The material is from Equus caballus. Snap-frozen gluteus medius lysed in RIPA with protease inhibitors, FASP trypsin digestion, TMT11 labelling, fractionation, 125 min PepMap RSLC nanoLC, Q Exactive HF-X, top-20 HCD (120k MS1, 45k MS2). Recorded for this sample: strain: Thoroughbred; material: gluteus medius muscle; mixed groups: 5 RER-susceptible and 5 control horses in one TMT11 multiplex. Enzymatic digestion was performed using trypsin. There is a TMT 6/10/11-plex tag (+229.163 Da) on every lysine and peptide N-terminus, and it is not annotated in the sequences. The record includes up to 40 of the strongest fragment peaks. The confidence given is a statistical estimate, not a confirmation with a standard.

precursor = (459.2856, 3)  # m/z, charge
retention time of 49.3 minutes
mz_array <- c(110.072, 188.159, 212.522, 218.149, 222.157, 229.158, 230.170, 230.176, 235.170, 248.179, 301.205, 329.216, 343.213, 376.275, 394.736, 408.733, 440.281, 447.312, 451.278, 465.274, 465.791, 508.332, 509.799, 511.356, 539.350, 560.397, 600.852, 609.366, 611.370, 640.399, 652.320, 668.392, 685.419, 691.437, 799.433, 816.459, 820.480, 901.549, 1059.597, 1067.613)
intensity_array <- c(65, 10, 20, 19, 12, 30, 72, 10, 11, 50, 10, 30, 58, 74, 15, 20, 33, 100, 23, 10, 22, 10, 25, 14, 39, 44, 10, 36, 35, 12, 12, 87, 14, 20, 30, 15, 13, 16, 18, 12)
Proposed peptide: ARVEMLAK (confident, 99%)
PTMs: only the fixed ones
Chemical formula: C55[13C]8H112N14[15N]2O15S
Error: -5.3 ppm
Intensity explained: 58%
Cleavages seen: 7 of 7
Protein match: Troponin T, fast skeletal muscle (A0A9L0T1S2)
Position in protein: 377-384
Taxon: Equus caballus
Fragment annotation:
y1 376.275
y2 447.312
y3 560.397
y4 691.437
y5 820.480
b1 301.205
b2++ 229.158
b4 685.419
b4++ 343.213
b5 816.459
b5++ 408.733
b6++ 465.274
b2-NH3 440.281
b3-NH3 539.350
b4-NH3 668.392
b5-NH3 799.433
tag ion 230.170